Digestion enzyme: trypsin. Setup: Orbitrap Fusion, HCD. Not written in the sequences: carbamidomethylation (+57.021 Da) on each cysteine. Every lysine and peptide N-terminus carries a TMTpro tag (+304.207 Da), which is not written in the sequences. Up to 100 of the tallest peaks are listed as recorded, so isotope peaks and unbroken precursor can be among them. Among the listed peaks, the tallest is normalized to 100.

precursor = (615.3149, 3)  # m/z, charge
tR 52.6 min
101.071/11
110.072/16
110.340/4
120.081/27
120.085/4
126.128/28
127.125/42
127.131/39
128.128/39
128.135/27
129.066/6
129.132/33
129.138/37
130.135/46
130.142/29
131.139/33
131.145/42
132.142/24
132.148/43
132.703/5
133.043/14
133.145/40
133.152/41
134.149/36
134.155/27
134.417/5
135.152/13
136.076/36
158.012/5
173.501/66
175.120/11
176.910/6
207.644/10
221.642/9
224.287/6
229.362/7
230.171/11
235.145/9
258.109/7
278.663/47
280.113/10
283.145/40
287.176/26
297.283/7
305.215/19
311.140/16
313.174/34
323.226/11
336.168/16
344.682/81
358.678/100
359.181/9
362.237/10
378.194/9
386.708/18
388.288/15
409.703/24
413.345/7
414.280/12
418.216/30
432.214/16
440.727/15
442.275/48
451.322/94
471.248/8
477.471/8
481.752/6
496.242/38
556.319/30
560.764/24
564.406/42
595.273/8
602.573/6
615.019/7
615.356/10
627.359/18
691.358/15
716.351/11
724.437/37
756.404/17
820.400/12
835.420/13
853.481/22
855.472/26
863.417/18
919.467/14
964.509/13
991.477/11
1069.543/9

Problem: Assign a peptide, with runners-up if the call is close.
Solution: HNCFQECLK (confidence 90%)

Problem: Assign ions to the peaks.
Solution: y1 (451.322), y2 (564.406), y3 (724.437), y4 (853.481), b1 (442.275), b1 2+ (221.642), b2 (556.319), b2 2+ (278.663), b3 (716.351), b3 2+ (358.678), b4 (863.417), b4 2+ (432.214), b5 (991.477), b5 2+ (496.242), b6 2+ (560.764), y5-NH3 (964.509), a1 (414.280), a4 (835.420), int(QE) (258.109), immonium Q (101.071), immonium H (110.072), immonium F (120.081), immonium C(cam) (133.043), intact tag (305.215), reporter (126.128), reporter (127.125), reporter (127.131), reporter (128.128), reporter (128.135), reporter (129.132), reporter (129.138), reporter (130.135), reporter (130.142), reporter (131.139), reporter (131.145), reporter (132.142), reporter (132.148), reporter (133.145), reporter (133.152), reporter (134.149), reporter (134.155), reporter (135.152), b3 2+ M+1 (359.181)

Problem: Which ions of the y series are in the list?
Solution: y1, y2, y3 and y4.

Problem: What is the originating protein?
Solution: Isoleucine--tRNA ligase, cytoplasmic (Iars1, Q8BU30), residues 25 to 33.

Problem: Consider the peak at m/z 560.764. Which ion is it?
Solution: The m/z 560.764 peak is b6 2+, meaning the first 6 residues (HNCFQE), charge 2+.